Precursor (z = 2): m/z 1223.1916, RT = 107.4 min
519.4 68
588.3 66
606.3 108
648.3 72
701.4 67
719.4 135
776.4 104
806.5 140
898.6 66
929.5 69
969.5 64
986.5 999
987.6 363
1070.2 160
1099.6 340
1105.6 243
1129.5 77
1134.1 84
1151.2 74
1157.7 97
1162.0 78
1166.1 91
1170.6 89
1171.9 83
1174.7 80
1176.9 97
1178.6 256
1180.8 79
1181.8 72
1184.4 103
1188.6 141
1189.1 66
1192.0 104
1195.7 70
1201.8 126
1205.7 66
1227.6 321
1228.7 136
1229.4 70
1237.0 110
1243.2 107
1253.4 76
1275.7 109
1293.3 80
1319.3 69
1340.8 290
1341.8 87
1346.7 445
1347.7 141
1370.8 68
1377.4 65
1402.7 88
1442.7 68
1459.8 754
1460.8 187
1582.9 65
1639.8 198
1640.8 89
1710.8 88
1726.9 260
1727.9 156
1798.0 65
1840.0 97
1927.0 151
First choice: [TMTpro]-TLSLSGNQLGALPLQLC[Carbamidomethyl]SLR, almost certain
PTMs: a TMTpro tag on the N-terminus and carbamidomethylation on C17
Chemical formula: C100[13C]7H186N28[15N]2O32S
Precursor mass error: -2.4 ppm
Intensity explained: 70%
Cleavages seen: 12 of 19
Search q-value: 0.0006
Protein: Leucine-rich repeat-containing protein 57 (LRRC57, F7G5L7)
Residues the ladder does not order: T1-L2, N7-Q8, P13-L14, L16-R20
Interpreted peaks:
519.4 68 b2
588.3 66 b3-H2O
606.3 108 b3
648.3 72 y5
701.4 67 b4-H2O
719.4 135 b4
776.4 104 y6
806.5 140 b5
898.6 66 ?
929.5 69 ?
969.5 64 y8-NH3
986.5 999 y8
987.6 363 y8 isotope
1070.2 160 ?
1099.6 340 y9
1105.6 243 b8
1129.5 77 ?
1134.1 84 ?
1151.2 74 ?
1157.7 97 ?
1162.0 78 ?
1166.1 91 ?
1170.6 89 y10
1171.9 83 ?
1174.7 80 ?
1176.9 97 ?
1178.6 256 ?
1180.8 79 ?
1181.8 72 ?
1184.4 103 ?
1188.6 141 ?
1189.1 66 ?
1192.0 104 ?
1195.7 70 ?
1201.8 126 b9-NH3
1205.7 66 ?
1227.6 321 y11
1228.7 136 y11 isotope
1229.4 70 ?
1237.0 110 ?
1243.2 107 ?
1253.4 76 ?
1275.7 109 b10
1293.3 80 ?
1319.3 69 ?
1340.8 290 y12
1341.8 87 y12 isotope
1346.7 445 b11
1347.7 141 b11 isotope
1370.8 68 ?
1377.4 65 ?
1402.7 88 ?
1442.7 68 b12-NH3
1459.8 754 b12
1460.8 187 b12 isotope
1582.9 65 y14
1639.8 198 y15
1640.8 89 y15 isotope
1710.8 88 ?
1726.9 260 y16
1727.9 156 y16 isotope
1798.0 65 b15
1840.0 97 y17
1927.0 151 y18

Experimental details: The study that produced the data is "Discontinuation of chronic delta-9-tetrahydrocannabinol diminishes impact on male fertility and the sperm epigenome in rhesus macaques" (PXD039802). Origin (species): Macaca mulatta. Experimental condition: run type: fraction series; material: seminal fluid; mixed conditions: pre-THC, moderate THC, heavy THC and post-discontinuation samples plus pooled reference. Proteolysis was carried out with trypsin. Instrument | Orbitrap Fusion. Fragment masses are of low resolution, good to about 0.5 m/z.